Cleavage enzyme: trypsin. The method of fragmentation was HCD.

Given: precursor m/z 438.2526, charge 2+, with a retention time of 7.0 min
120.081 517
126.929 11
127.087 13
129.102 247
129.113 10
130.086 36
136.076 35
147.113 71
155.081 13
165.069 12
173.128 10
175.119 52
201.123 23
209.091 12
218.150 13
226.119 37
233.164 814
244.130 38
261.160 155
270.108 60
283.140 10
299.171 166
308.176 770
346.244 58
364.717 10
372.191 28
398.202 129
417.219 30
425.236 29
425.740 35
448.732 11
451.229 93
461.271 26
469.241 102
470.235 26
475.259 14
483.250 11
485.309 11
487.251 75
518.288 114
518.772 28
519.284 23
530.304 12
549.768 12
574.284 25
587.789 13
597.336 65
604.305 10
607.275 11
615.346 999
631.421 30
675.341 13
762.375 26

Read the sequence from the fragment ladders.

The uncharged mass of the precursor at m/z 438.2526 (2+) is 874.491 Da.

For the y series, read from the C-terminus and start from water plus a proton (19.018):
y1 147.113: +128.095 = K
y2 218.150: +71.037 = A
y3 346.244: +128.094 = K
y4 461.271: +115.027 = D
y5 518.288: +57.017 = G
y6 615.346: +97.058 = P
From the final y ion to the whole peptide (MH+): 260.15 = a mass that would fit F + L/I

Together the steps give [gap 260.15]PGDKAK, with each open stretch written as its mass.

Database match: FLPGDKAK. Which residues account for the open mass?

260.15: FL, 260.152 by calculation
The whole peptide comes to 874.491 Da, against 874.491 measured.

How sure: 99%
Matched peaks: Imm-F = 120.081; internal-PG-CO = 127.087; y(1)-H2O = 129.102; y(1)-NH3 = 130.086; y(1) = 147.113; internal-PG = 155.081; y(2)-NH3 = 201.123; y(2) = 218.150; a(2) = 233.164; internal-DK = 244.130; b(2) = 261.160; internal-PGD = 270.108; y(6)-H2O²⁺ = 299.171; y(6)²⁺ = 308.176; y(3) = 346.244; y(7)²⁺ = 364.717; internal-PGDK = 398.202; y(4) = 461.271; internal-PGDKA = 469.241; y(5) = 518.288; y(6)-H2O = 597.336; y(6) = 615.346